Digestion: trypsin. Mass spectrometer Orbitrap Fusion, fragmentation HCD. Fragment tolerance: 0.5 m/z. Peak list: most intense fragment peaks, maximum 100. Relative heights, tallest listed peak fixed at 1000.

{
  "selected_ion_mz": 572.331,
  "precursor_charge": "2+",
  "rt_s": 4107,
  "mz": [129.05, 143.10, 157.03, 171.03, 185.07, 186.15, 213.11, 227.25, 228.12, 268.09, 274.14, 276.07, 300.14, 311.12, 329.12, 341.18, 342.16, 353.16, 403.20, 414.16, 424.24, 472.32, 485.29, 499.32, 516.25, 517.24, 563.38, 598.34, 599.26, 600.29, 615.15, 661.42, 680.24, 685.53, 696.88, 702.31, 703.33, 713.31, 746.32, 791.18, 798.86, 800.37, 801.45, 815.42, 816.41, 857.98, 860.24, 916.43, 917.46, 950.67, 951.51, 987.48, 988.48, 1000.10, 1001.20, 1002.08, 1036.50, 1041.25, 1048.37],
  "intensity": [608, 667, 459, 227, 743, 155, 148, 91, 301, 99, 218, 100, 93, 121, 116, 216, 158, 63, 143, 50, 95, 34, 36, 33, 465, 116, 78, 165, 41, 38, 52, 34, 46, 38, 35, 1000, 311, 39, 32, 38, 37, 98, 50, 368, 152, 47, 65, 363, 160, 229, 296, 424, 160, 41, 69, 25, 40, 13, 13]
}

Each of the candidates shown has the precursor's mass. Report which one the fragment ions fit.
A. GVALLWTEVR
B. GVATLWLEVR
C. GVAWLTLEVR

Answer: B

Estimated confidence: secure, 99%
Assignments: 702.31 y5; 129.05 a2; 516.25 y4; 157.03 b2; 987.48 y8; 815.42 y6; 916.43 y7; 703.33 y5 isotope; 228.12 b3; 951.51 b9-H2O; 274.14 y2; 988.48 y8 isotope; 917.46 y7 isotope; 816.41 y6 isotope; 403.20 y3; 311.12 b4-H2O; 517.24 y4 isotope; 329.12 b4; 424.24 b5-H2O; 563.38 precursor-H2O²⁺; 414.16 a5; 713.31 a7; 499.32 y4-NH3